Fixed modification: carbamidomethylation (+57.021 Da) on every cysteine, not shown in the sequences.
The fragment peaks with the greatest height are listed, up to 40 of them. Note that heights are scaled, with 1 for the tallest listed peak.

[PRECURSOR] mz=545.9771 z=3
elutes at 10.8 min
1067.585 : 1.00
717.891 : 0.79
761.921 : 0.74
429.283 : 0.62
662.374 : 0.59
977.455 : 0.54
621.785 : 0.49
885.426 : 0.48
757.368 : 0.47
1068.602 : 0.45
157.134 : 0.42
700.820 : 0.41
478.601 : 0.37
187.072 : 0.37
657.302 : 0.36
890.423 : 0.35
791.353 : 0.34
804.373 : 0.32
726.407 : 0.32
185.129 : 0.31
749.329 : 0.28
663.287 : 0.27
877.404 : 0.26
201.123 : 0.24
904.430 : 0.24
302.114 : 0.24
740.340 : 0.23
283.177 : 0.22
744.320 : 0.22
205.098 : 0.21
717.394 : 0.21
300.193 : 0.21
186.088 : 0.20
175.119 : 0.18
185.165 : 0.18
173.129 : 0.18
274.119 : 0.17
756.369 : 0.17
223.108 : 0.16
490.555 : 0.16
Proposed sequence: IAQGAKPGEGGQLPGKK
Chance of being right: 90%
PTMs: none; Molecular formula: C71H122N22O22; Explained intensity: 37%; Order not shown by the fragments: G4-K6, P7-L13, P14-K17
Peak labels:
ion	m/z
a2	157.134
b2	185.129
KPG internal	283.177
y4	429.283
y14²⁺	662.374
y15-H2O²⁺	717.394
y15-NH3²⁺	717.891
y15²⁺	726.407
y16²⁺	761.921
y11	1067.585

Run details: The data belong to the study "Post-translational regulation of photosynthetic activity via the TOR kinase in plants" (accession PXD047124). organism=Nicotiana benthamiana. Recorded for this sample: material: leaf; treatment: AZD-8055 (TOR inhibitor); dose: 10 µM. Peptides were generated by digestion with trypsin. Fragmentation was carried out by HCD, with Q Exactive as the instrument.